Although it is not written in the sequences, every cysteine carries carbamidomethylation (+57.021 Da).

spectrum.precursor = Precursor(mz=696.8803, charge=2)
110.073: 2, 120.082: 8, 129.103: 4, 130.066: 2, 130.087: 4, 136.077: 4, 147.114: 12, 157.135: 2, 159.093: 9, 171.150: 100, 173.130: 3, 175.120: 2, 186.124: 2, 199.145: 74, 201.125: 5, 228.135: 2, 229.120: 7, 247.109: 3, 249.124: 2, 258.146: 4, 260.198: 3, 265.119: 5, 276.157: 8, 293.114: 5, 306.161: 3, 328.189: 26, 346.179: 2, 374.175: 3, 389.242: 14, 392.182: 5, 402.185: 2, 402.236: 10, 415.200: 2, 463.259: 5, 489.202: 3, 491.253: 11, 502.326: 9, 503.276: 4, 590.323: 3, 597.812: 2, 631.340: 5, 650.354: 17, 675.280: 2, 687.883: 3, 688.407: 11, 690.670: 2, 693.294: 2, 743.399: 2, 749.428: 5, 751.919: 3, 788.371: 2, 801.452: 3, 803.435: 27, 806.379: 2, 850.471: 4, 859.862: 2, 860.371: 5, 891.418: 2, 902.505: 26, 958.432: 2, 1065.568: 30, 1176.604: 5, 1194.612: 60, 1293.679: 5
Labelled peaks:
a_2+	171.150
b_2+	199.145
y_9+	1194.612
y_8+	1065.568
y_6+	803.435
y_7+	902.505
b_3+	328.189
y_3+	389.242
y_1+	147.114
b_4+	491.253
y_5+	688.407
Imm-W	159.093
y_4+	502.326
y_2+	276.157
internal VE	229.120
internal VE-CO	201.125
y_9-H2O+	1176.604
y_10+	1293.679
a_4+	463.259
internal EY	293.114
internal EY-CO	265.119
internal VEY	392.182
Imm-Y	136.077
y_1-H2O+	129.103
y_2-H2O+	258.146
y_1-NH3+	130.087
internal VEY-H2O	374.175
b_5+	590.323
y_9++	597.812
internal DWI	415.200
Hits: {"VVEYVDWILEK": "99%"}
Modifications: none
Error: +8.9 ppm
Share of listed intensity explained: 81%
Source protein: Coagulation factor XI (F11, P03951)

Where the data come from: Species: Homo sapiens. Fragmentation was carried out by HCD.